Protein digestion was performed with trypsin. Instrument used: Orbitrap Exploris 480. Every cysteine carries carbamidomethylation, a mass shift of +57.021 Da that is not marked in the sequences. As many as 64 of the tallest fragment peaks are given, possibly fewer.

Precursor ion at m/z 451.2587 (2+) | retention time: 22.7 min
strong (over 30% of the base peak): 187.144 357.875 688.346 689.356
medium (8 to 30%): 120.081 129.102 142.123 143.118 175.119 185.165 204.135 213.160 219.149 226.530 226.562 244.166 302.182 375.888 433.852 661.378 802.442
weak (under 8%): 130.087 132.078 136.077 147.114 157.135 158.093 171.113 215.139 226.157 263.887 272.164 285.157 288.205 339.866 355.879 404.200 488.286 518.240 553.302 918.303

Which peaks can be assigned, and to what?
{"y6": 689.36, "a2": 185.17, "y1": 175.12, "y7": 802.44, "b2": 213.16, "y2": 288.21, "y4": 488.29, "y1-NH3": 158.09}

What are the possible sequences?
VLSNAELR
Estimated confidence: 98%